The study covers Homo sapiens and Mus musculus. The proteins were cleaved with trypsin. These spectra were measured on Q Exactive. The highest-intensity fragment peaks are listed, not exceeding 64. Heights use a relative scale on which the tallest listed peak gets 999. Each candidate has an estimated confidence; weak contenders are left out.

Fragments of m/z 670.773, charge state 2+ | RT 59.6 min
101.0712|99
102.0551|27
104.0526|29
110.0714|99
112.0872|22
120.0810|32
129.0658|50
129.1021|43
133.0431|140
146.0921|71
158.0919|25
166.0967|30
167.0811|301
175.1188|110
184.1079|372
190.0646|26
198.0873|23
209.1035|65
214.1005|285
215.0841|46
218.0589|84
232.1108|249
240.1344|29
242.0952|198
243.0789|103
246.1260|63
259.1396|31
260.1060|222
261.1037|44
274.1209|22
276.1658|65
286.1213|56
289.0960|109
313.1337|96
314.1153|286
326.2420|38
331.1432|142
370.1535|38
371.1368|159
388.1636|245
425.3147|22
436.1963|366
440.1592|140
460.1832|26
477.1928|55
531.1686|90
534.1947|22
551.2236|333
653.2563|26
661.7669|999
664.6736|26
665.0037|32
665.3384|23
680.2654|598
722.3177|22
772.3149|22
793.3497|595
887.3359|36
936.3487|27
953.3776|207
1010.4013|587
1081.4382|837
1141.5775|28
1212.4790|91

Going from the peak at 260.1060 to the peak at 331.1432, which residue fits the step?
The spacing comes out at 71.0372. That corresponds to alanine (A), residue mass 71.0371.

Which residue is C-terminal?
Arginine, written R.

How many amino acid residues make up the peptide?
The peptide is 11 residues long.

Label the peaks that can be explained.
| m/z | ion |
|---|---|
| 175.1188 | y1 |
| 276.1658 | y2 |
| 436.1963 | y3 |
| 551.2236 | y4 |
| 680.2654 | y5 |
| 793.3497 | y6 |
| 953.3776 | y7 |
| 477.1928 | y7++ |
| 1010.4013 | y8 |
| 1081.4382 | y9 |
| 1212.4790 | y10 |
| 260.1060 | b2 |
| 331.1432 | b3 |
| 388.1636 | b4 |
| 158.0919 | y1-NH3 |
| 259.1396 | y2-NH3 |
| 534.1947 | y4-NH3 |
| 936.3487 | y7-NH3 |
| 242.0952 | b2-H2O |
| 243.0789 | b2-NH3 |
| 313.1337 | b3-H2O |
| 314.1153 | b3-NH3 |
| 370.1535 | b4-H2O |
| 371.1368 | b4-NH3 |
| 531.1686 | b5-NH3 |
| 772.3149 | b7-H2O |
| 887.3359 | b8-H2O |
| 101.0712 | a1 |
| 232.1108 | a2 |
| 661.7669 | prec-H2O++ |
| 129.0658 | int(AG) |
| 190.0646 | int(GC[+57.0215]-CO) |
| 218.0589 | int(GC[+57.0215]) |
| 246.1260 | int(C[+57.0215]L-CO) |
| 274.1209 | int(C[+57.0215]L) |
| 289.0960 | int(AGC[+57.0215]) |
| 460.1832 | int(GC[+57.0215]LE) |
| 102.0551 | imm. E |
| 104.0526 | imm. M |
| 112.0872 | imm. R-NH3 |
| 133.0431 | imm. C(cam) |

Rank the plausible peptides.
QMAGC[+57.0215]LEDC[+57.0215]TR (prob. 99%)

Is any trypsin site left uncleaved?
No.